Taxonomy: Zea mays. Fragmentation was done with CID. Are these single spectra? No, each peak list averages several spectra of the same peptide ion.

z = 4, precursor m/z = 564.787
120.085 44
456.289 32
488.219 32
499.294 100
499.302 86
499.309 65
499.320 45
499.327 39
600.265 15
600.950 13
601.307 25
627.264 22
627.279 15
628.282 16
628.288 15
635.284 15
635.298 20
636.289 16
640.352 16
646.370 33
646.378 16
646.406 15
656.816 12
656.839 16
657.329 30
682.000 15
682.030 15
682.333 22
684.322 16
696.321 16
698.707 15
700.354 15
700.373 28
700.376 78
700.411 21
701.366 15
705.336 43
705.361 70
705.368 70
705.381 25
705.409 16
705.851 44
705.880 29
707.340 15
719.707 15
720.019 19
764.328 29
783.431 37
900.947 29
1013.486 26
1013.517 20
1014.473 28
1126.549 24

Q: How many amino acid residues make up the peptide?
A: Its length is 19 residues.

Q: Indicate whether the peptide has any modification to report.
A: Reportable modification: yes; oxidation on M6.

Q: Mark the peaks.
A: 456.289 [b4]; 488.219 [internal-KDPM[Oxidation]]; 499.302 [y5]; 600.950 [y15(3+)]; 627.279 [internal-PWLDD]; 646.370 [y6]; 656.816 [y11(2+)]; 682.000 [y17(3+)]; 682.333 [b6-H2O]; 696.321 [y12-H2O(2+)]; 700.373 [b6]; 701.366 [b6 iso1]; 705.361 [y12(2+)]; 719.707 [y18(3+)]; 783.431 [y7]; 900.947 [y15(2+)]; 1013.486 [y9]; 1014.473 [y9 iso1]; 1126.549 [y10]

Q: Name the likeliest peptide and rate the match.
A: VLKDPM[Oxidation]FPWLDDHFPVAGR (prob. 0.99)

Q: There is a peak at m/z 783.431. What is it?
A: m/z: 783.431 | Ion: y7 | Description: the last 7 residues (HFPVAGR), charge 1+